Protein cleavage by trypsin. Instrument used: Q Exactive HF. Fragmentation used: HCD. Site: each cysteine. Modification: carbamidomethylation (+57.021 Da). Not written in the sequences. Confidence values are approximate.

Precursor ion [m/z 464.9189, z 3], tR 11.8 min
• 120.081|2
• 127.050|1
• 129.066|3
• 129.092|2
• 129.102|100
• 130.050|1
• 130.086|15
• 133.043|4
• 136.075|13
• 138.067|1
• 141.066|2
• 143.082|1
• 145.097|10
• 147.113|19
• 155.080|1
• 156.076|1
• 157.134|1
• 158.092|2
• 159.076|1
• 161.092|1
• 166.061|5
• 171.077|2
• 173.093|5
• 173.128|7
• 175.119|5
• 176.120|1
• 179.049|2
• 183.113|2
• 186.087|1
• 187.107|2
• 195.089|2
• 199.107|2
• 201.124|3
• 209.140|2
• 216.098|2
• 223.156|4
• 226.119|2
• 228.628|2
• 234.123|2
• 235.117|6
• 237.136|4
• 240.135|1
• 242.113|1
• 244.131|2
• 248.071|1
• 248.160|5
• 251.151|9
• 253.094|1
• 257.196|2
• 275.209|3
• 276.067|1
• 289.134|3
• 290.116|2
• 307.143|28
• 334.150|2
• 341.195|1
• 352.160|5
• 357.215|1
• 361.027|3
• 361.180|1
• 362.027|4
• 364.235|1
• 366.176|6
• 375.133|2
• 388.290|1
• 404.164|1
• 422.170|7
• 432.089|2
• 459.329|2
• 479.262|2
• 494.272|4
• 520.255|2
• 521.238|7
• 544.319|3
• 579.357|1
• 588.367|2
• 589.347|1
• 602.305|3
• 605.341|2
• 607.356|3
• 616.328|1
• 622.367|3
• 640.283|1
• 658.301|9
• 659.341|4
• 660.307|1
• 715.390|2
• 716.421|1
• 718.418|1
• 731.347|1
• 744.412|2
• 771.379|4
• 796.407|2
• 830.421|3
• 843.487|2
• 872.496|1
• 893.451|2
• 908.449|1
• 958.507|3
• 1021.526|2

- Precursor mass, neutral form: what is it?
  1391.735 Da, the result of (m/z minus 1.00728) times 3.

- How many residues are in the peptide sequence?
  11 amino acid residues.

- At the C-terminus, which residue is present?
  K (lysine).

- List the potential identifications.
  KKDLHLHVN[+0.9840]CK, 99%

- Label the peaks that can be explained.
    129.102 b2++
  130.086 y1-NH3+
  133.043 C(cam) immonium
  147.113 y1+
  209.140 internal-HV-CO
  223.156 internal-LH-CO
  237.136 internal-HV
  244.131 internal-KD
  248.071 internal-N[+0.9840]C-CO
  251.151 internal-LH
  257.196 b2+
  276.067 internal-N[+0.9840]C
  289.134 y2-H2O+
  290.116 y2-NH3+
  307.143 y2+
  352.160 internal-HVN[+0.9840]
  357.215 internal-KDL
  364.235 internal-LHL
  366.176 internal-DLH
  375.133 internal-VN[+0.9840]C
  422.170 y3+
  479.262 internal-DLHL
  494.272 internal-KDLH
  521.238 y4+
  605.341 b5-NH3+
  622.367 b5+
  658.301 y5+
  718.418 b6-NH3+
  771.379 y6+
  1021.526 y8+

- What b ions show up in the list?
  b2 and b5.

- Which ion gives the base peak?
  What appears at m/z 129.102 is b2++, namely the first 2 residues (KK), charge 2+.